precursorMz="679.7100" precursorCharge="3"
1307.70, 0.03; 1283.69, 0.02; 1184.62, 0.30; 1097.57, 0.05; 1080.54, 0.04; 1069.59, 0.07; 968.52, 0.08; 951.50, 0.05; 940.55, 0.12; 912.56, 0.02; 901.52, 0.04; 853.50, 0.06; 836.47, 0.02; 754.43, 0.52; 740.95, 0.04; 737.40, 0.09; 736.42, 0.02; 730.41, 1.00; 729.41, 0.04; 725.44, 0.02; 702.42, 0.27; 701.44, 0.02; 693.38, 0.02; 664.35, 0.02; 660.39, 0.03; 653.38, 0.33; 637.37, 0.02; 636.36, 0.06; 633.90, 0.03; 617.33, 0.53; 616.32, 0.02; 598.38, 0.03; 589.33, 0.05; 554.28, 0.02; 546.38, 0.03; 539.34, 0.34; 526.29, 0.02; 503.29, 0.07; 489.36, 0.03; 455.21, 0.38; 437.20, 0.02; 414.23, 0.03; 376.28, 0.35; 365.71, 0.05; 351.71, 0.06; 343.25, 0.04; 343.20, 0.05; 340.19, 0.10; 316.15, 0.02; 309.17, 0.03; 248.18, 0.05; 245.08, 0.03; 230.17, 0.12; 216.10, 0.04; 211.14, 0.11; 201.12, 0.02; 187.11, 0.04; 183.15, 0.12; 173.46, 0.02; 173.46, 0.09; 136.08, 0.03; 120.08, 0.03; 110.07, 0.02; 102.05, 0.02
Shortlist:
1) [+229.1629]-LC[+57.0215]NIPLEDVTNYK[+229.1629] | almost certain
Calculated monoisotopic mass: 2036.1018 Da
Error: +3.1 ppm
Intensity explained: 86%
Bonds covered: 11 of 12
From protein: Stabilizer of axonemal microtubules 1 (SAXO1, Q8IYX7)
Position in protein: 196-208
Protein's organism: Homo sapiens
Measured neutral mass: 2036.108 Da
Residues whose order the peaks leave open: P5-L6
Peak labels:
102.05,Imm-E
136.08,Imm-Y
183.15,int(IP-CO)
201.12,int(VT)
211.14,int(IP)
216.10,int(TN)
230.17,whole tag
245.08,int(ED)
316.15,int(DVT)
340.19,int(PLE)
343.25,b1
376.28,y1
455.21,int(PLED)
503.29,b2
539.34,y2
554.28,int(PLEDV)
589.33,a3
617.33,b3
636.36,y3-NH3
653.38,y3
702.42,a4
730.41,b4
736.42,y4-H2O
737.40,y4-NH3
754.43,y4
836.47,y5-NH3
853.50,y5
912.56,a6
940.55,b6
951.50,y6-NH3
968.52,y6
1069.59,b7
1080.54,y7-NH3
1097.57,y7
1184.62,b8
1283.69,b9
1307.70,y9

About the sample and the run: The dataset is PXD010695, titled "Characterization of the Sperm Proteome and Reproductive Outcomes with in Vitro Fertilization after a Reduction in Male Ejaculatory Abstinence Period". The sample was sourced from Homo sapiens. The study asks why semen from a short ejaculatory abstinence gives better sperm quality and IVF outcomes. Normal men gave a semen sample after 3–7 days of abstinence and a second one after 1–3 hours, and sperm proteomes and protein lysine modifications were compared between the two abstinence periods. Protease for the digest: trypsin. Instrument: Orbitrap Fusion (fragmentation by HCD).